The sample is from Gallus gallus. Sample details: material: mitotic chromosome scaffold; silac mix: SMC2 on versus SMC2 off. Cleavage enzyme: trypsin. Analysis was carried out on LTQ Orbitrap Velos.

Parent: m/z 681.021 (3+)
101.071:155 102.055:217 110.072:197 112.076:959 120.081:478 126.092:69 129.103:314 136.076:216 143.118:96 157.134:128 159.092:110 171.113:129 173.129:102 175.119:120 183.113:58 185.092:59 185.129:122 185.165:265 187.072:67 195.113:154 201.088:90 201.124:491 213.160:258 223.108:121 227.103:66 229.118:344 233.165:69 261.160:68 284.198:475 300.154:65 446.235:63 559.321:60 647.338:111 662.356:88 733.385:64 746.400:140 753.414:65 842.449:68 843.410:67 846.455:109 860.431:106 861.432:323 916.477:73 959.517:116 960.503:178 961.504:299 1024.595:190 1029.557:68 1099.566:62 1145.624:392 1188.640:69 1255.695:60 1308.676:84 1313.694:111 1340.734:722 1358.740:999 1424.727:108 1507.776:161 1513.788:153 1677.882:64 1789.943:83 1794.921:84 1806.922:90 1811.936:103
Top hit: VEEGLAQGEVLYHSFVQK[Label:13C(6)15N(2)] - favoured
Precursor neutral mass: 2040.041 Da
Interpreted peaks:
101.071 155 imm(Q)
102.055 217 imm(E)
110.072 197 imm(H)
112.076 959 ?
120.081 478 imm(F)
126.092 69 ?
129.103 314 ?
136.076 216 imm(Y)
143.118 96 ?
157.134 128 ?
159.092 110 ?
171.113 129 ?
173.129 102 ?
175.119 120 ?
183.113 58 ?
185.092 59 ?
185.129 122 ?
185.165 265 ?
187.072 67 ?
195.113 154 ?
201.088 90 ?
201.124 491 a2
213.160 258 ?
223.108 121 ?
227.103 66 ?
229.118 344 b2
233.165 69 ?
261.160 68 ?
284.198 475 ?
300.154 65 internal EGL
446.235 63 ?
559.321 60 ?
647.338 111 ?
662.356 88 ?
733.385 64 ?
746.400 140 ?
753.414 65 y6
842.449 68 y15^2
843.410 67 ?
846.455 109 ?
860.431 106 ?
861.432 323 ?
916.477 73 y7
959.517 116 ?
960.503 178 ?
961.504 299 ?
1024.595 190 ?
1029.557 68 y8
1099.566 62 ?
1145.624 392 ?
1188.640 69 ?
1255.695 60 ?
1308.676 84 ?
1313.694 111 ?
1340.734 722 ?
1358.740 999 ?
1424.727 108 ?
1507.776 161 ?
1513.788 153 y13
1677.882 64 ?
1789.943 83 ?
1794.921 84 y16-H2O
1806.922 90 ?
1811.936 103 ?